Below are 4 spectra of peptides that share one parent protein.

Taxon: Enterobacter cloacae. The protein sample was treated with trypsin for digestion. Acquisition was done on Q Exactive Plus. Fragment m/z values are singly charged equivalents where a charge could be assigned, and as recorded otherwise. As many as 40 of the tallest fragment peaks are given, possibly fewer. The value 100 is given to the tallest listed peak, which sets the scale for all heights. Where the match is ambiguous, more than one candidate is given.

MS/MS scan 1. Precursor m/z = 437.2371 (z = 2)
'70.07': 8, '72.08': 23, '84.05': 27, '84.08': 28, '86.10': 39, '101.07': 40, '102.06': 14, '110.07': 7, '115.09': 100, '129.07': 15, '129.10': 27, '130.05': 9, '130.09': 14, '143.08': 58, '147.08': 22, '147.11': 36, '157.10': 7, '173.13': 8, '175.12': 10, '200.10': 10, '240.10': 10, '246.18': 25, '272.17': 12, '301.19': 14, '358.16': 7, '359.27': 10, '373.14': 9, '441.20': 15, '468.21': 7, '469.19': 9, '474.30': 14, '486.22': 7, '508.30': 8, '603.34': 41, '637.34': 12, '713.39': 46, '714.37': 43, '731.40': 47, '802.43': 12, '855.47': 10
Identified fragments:
147.11	y1
246.18	y2
359.27	y3
474.30	y4
603.34	y5
731.40	y6
802.43	y7
143.08	b2
129.10	y1-H2O
130.09	y1-NH3
713.39	y6-H2O
714.37	y6-NH3
115.09	a2
200.10	int(AQ)
358.16	int(EDI)
373.14	int(QED)
486.22	int(QEDI)
72.08	imm V
84.05	imm E-H2O
84.08	imm K-NH3
86.10	imm L/I
101.07	imm Q
102.06	imm E
Call: AAQEDIVK (very high, 99%)

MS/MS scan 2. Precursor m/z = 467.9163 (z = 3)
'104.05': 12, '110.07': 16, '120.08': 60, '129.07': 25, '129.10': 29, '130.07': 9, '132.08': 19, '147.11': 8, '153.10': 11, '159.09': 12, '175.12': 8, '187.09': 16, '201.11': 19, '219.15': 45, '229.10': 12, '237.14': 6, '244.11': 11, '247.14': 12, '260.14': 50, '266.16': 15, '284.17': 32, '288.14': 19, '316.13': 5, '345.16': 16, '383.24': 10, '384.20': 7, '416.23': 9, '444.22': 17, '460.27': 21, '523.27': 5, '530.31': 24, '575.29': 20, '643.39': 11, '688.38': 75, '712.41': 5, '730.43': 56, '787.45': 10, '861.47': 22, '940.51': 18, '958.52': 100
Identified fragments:
147.11	y1
284.17	y2
383.24	y3
530.31	y4
643.39	y5
730.43	y6
861.47	y7
958.52	y8
288.14	b2
345.16	b3
444.22	b4
129.10	y1-H2O
266.16	y2-H2O
712.41	y6-H2O
940.51	y8-H2O
523.27	b5-H2O
260.14	a2
416.23	a4
201.11	int(PM-CO)
219.15	int(FV-CO)
229.10	int(PM)
237.14	int(VH)
244.11	int(WG)
247.14	int(FV)
316.13	int(PMS)
384.20	int(FVH)
104.05	imm M
110.07	imm H
120.08	imm F
159.09	imm W
Call: TWGVPMSLFVHK (very high, 99%)

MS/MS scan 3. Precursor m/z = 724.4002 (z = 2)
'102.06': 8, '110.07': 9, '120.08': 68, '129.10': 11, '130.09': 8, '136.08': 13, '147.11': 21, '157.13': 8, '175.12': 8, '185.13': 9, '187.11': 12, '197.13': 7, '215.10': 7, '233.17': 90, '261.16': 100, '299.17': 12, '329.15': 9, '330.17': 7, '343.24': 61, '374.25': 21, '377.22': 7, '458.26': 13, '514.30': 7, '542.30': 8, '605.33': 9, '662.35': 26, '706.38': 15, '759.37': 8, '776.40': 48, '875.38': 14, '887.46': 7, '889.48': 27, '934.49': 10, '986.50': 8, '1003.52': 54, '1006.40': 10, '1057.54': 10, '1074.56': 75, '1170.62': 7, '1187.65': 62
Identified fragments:
147.11	y1
343.24	y3
458.26	y4
605.33	y5
662.35	y6
776.40	y7
889.48	y8
1003.52	y9
1074.56	y10
1187.65	y11
261.16	b2
374.25	b3
129.10	y1-H2O
130.09	y1-NH3
759.37	y7-NH3
986.50	y9-NH3
1057.54	y10-NH3
1170.62	y11-NH3
542.30	b5-NH3
233.17	a2
157.13	int(LA-CO)
185.13	int(LA)
197.13	int(PV)
299.17	int(LAN)
120.08	imm F
Call: FLLANLNGFDPVK (very high, 99%)

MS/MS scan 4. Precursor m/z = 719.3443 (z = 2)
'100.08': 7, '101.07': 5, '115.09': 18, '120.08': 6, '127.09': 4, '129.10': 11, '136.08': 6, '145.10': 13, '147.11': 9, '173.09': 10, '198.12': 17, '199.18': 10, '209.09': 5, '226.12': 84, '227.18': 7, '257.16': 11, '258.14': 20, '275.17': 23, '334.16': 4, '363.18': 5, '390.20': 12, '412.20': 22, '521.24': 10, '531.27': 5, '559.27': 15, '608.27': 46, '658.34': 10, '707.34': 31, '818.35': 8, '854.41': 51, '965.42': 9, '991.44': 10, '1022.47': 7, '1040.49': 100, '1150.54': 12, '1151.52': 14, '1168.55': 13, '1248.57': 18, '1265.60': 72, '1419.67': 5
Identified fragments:
147.11	y1
275.17	y2
390.20	y3
521.24	y4
608.27	y5
707.34	y6
854.41	y7
1040.49	y8
1168.55	y9
1265.60	y10
173.09	b2
129.10	y1-H2O
257.16	y2-H2O
258.14	y2-NH3
1150.54	y9-H2O
1151.52	y9-NH3
1248.57	y10-NH3
145.10	a2
198.12	int(PQ-CO)
226.12	int(PQ)
334.16	int(WF)
412.20	int(PQW)
559.27	int(PQWF)
658.34	int(PQWFV)
101.07	imm Q
120.08	imm F
Call: ATPQWFVSMDQK (very high, 99%)

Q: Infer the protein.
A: Isoleucine--tRNA ligase (ileS, A0A7H8U9I7).

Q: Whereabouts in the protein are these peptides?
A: ATPQWFVSMDQK (417-428), TWGVPMSLFVHK (469-480), FLLANLNGFDPVK (661-673), AAQEDIVK (694-701).

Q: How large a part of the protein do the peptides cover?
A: The sequence coverage is 45 of 938 residues, equal to 5%.